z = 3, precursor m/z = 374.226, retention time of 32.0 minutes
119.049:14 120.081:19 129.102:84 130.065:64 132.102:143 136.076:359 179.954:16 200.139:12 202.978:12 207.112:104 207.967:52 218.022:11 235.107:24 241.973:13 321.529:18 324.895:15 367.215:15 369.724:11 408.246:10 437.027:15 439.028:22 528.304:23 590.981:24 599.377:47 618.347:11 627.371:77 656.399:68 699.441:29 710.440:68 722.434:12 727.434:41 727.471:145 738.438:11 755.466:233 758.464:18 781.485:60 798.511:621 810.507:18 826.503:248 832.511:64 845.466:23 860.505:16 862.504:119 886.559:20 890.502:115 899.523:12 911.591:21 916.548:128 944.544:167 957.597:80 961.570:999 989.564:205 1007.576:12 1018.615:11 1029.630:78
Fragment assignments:
132.102 y1
758.464 y6
886.559 y7
957.597 y8
235.107 b2
890.502 b7
989.564 b8
207.112 a2
862.504 a7
961.570 a8
528.304 internal-KRGW
136.076 imm Y
Top candidate: YAKKRGWVL
Match confidence: 0.99
Modifications: none
Formula: C54H85N15O11
Calculated mass: 1119.6553 Da
Matched intensity: 46%
Cleavages seen: 5 of 8
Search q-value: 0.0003
Protein: 26S proteasome non-ATPase regulatory subunit 8 (PSMD8, P48556)
Protein's organism: Homo sapiens

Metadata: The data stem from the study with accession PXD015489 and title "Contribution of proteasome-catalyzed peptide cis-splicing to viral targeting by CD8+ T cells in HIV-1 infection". Derived from Homo sapiens. Recorded for this sample: strain: C8166; material: T cell line cells; treatment: HIV-1 IIIB infection; extract: HLA class I-bound peptides (W6/32 immunoprecipitation). Sample preparation did not include digestion with a protease. Mass spectrometer: Orbitrap Fusion Lumos.